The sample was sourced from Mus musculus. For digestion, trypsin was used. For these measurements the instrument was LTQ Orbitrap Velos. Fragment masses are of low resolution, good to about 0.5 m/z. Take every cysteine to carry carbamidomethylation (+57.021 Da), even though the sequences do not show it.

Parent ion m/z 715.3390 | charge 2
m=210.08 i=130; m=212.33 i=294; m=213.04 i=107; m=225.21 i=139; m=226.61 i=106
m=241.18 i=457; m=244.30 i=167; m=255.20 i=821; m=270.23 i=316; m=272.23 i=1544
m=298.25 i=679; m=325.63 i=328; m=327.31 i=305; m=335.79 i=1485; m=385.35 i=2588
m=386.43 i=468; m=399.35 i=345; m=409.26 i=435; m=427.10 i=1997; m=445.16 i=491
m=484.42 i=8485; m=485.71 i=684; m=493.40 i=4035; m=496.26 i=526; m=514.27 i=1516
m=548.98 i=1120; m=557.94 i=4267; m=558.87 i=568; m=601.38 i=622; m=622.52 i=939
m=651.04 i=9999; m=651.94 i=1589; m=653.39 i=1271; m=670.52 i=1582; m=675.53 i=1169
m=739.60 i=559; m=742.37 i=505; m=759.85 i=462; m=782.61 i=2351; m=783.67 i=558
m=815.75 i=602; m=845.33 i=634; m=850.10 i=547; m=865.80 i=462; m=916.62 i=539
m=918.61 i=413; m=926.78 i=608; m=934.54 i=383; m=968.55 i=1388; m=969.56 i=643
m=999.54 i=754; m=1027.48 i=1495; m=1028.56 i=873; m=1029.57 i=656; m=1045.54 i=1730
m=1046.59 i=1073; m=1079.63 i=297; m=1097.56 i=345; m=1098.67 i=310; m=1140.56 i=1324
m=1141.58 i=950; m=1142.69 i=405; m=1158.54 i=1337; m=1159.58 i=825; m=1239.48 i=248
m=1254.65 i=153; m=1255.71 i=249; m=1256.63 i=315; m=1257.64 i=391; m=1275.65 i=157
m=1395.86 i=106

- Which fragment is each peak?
  255.20 → y2-NH3
272.23 → y2
298.25 → b3-H2O
335.79 → y5 2+
385.35 → y3
386.43 → y3 isotope
427.10 → b4-H2O
445.16 → b4
484.42 → y7-H2O 2+
493.40 → y7 2+
496.26 → y4-H2O
514.27 → y4
548.98 → y8-H2O 2+
557.94 → y8 2+
622.52 → y9 2+
651.04 → y10 2+
653.39 → y5-NH3
670.52 → y5
742.37 → b6-H2O
968.55 → y7-NH3
969.56 → y7-NH3 isotope
1027.48 → b8-H2O
1028.56 → b8-H2O isotope
1045.54 → b8
1046.59 → b8 isotope
1097.56 → y8-NH3
1140.56 → b9-H2O
1158.54 → b9
1159.58 → b9 isotope
1255.71 → b10

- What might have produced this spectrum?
  EGEEWERELPR [near certain, 99%]

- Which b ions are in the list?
  b4, b8, b9 and b10.

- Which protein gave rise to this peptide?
  thioredoxin-dependent peroxiredoxin (Prdx4, B1AZS9), residues 37 to 47.

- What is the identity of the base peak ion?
  The peak at m/z 651.04 is assigned to y10 2+, which represents the last 10 residues (GEEWERELPR), charge 2+.

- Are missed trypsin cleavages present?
  Count: 1. Location: after R7.